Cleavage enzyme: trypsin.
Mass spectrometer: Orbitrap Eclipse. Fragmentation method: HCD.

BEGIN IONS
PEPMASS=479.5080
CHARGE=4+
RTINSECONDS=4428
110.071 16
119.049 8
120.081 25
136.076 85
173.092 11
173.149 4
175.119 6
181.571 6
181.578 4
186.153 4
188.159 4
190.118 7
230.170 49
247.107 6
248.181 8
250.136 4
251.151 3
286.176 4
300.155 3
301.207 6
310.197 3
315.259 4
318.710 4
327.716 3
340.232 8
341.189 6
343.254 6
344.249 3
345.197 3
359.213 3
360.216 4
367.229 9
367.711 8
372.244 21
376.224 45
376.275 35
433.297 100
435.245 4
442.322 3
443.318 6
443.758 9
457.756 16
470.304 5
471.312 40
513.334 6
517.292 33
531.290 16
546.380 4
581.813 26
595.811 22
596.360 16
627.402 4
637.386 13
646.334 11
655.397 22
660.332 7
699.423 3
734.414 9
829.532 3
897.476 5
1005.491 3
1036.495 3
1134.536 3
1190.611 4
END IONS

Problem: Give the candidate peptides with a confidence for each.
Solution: (+229.16)-HLRDYFEEYGK(+229.16)
Est. probability: 99%
Could also be: none close

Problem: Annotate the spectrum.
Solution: 376.275 = y1; 433.297 = y2; 596.360 = y3; 367.229 = b1; 318.710 = b3^2; 376.224 = b4^2; 251.151 = b4^3; 457.756 = b5^2; 531.290 = b6^2; 1190.611 = b7; 595.811 = b7^2; 660.332 = b8^2; 310.197 = b3-NH3^2; 734.414 = b4-NH3; 367.711 = b4-NH3^2; 897.476 = b5-NH3; 110.071 = Imm-H; 120.081 = Imm-F; 136.076 = Imm-Y; 230.170 = tag ion

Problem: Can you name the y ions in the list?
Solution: y1, y2 and y3.